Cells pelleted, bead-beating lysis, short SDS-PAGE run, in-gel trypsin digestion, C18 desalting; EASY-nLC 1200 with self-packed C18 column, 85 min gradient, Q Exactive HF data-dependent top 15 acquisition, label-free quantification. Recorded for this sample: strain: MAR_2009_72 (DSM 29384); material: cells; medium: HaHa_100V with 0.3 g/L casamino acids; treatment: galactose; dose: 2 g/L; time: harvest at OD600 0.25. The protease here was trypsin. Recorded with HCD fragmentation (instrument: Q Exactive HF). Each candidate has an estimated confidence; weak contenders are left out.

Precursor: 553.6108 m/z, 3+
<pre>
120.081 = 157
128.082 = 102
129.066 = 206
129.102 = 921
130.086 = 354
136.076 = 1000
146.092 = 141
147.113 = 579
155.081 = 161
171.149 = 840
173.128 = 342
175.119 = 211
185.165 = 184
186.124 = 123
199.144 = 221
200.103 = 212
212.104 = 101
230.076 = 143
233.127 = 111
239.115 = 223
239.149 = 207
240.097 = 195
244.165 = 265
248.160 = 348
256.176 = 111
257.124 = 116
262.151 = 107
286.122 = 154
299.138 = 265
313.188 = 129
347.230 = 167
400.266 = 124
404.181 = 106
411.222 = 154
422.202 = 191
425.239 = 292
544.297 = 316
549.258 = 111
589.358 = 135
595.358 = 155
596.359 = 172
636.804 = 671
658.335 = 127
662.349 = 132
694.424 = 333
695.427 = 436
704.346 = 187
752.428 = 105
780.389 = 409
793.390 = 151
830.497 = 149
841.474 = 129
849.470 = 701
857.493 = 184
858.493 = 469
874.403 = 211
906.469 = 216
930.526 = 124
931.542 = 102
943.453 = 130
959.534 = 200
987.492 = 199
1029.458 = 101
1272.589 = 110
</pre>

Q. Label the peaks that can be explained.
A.
136.076	Y immonium
129.102	y1-18
171.149	a2
636.804	y11^2
147.113	y1
130.086	y1-17
244.165	y2
199.144	b2
874.403	y7
987.492	y8
286.122	int(PGM)
658.335	y5

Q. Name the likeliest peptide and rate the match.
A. {"VVSTPGMLTDHYNPK": "very strong, 99%"}

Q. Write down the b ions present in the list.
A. b2.

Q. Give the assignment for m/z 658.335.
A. m/z 658.335 is due to y5, that is, the last 5 residues (HYNPK), charge 1+.

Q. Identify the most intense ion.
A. Peak at m/z 136.076, assigned Y immonium: the immonium ion of tyrosine.

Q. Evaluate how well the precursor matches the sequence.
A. The calculated m/z is 553.6117, so the error is -1.7 ppm.